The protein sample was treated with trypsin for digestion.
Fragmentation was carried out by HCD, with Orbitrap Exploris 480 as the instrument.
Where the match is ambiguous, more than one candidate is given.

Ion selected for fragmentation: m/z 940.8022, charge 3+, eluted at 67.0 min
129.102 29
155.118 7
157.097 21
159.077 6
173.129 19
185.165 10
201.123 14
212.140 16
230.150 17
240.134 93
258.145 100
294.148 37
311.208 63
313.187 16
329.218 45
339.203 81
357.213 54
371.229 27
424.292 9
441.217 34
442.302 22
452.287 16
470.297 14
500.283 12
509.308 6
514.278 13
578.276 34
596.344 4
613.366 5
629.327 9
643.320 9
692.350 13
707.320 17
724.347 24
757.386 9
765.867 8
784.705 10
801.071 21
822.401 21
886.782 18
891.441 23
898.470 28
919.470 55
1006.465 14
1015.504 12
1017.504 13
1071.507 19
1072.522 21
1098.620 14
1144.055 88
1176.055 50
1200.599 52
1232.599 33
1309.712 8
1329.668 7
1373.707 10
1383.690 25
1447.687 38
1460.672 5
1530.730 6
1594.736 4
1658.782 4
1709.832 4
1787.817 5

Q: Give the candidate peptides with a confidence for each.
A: VGTVIGSNKLEQM[+15.9949]PSKEDAIEHFM[+15.9949]K
Posterior probability: 99%

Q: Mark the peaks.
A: 294.15 [y2 +M[+15.9949]K], 441.22 [y3 +F], 578.28 [y4 +H], 707.32 [y5 +E], 891.44 [y7 +AI], 1006.47 [y8 +D], 1447.69 [y12], 724.35 [y12^2], 1594.74 [y13 +M[+15.9949]], 1176.06 [y20^2], 1232.60 [y21^2 +I], 157.10 [b2 +VG], 258.15 [b3 +T], 357.21 [b4 +V], 470.30 [b5 +I], 1098.62 [b11], 1373.71 [b13 +QM[+15.9949]], 514.28 [y4-CH4SO], 643.32 [y5-CH4SO], 1071.51 [y9-CH4SO], 1383.69 [y12-CH4SO], 692.35 [y12-CH4SO^2], 1530.73 [y13-CH4SO], 1658.78 [y14-CH4SO], 1787.82 [y15-CH4SO], 1144.06 [y20-CH4SO^2], 1200.60 [y21-CH4SO^2], 240.13 [b3-H2O], 339.20 [b4-H2O], 452.29 [b5-H2O], 509.31 [b6-H2O], 596.34 [b7-H2O], 1309.71 [b13-CH4SO], 129.10 [a2], 230.15 [a3], 329.22 [a4], 442.30 [a5], 919.47 [precursor-CH4SO^3], 159.08 [internal GT], 173.13 [internal TV-CO], 201.12 [internal TV], 313.19 [internal PSK], 371.23 [internal KLE]

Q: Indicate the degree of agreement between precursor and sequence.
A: Using the theoretical m/z of 940.8017, one obtains an error of +0.5 ppm.

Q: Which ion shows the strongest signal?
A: m/z 258.145, ion b3, the first 3 residues (VGT), charge 1+.